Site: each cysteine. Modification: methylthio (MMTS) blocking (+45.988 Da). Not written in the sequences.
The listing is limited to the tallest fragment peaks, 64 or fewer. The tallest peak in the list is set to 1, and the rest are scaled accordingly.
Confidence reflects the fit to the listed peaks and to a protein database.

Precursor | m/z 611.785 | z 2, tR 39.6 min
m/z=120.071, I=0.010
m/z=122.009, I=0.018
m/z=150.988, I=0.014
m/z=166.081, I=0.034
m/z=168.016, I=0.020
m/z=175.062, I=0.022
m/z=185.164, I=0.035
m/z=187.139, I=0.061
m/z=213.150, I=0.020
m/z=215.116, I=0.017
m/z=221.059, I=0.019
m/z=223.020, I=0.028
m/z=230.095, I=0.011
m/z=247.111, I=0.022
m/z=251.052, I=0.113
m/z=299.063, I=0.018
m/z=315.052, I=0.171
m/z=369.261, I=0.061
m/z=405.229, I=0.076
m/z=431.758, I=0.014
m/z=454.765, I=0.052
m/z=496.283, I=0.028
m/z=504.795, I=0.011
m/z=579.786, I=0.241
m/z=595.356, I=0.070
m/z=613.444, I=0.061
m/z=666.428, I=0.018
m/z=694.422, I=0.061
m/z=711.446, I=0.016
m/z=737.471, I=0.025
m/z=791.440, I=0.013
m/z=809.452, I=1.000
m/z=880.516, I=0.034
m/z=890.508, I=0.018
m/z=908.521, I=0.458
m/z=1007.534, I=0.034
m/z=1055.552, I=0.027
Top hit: LVRPEVDVM[+15.9949]C
Probability correct: 0.99
Lower-ranked matches: -
Elemental formula: C50H87N13O16S3
Calculated mass: 1221.5556 Da
Matched intensity: 83%
Protein match: Albumin (ALB, P02768)
Position in protein: 139-148
Species: Homo sapiens
Precursor neutral mass: 1221.555 Da
Cleavage: one end was not made by the enzyme
Explained peaks: 809.452 b7 | 908.521 b8 | 579.786 p-CH4SO 2+ | 315.052 y2 | 251.052 y2-CH4SO | 405.229 b7 2+ | 595.356 b5 | 694.422 b6 | 369.261 b3 | 454.765 b8 2+ | 185.164 a2 | 1055.552 b9 | 247.111 internal-VM[+15.9949] | 168.016 y1 | 666.428 a6 | 890.508 b8-H2O | 791.440 b7-H2O

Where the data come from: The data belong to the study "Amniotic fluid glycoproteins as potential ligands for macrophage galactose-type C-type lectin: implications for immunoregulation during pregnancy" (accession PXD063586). Organism(s): Homo sapiens. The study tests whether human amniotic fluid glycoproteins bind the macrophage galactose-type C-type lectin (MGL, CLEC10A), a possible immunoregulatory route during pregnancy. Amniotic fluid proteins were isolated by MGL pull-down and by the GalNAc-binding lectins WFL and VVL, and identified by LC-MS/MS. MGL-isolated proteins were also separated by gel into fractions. Recorded for this sample: material: amniotic fluid. Peptides were generated by digestion with trypsin. MS/MS acquired on Orbitrap Exploris 480.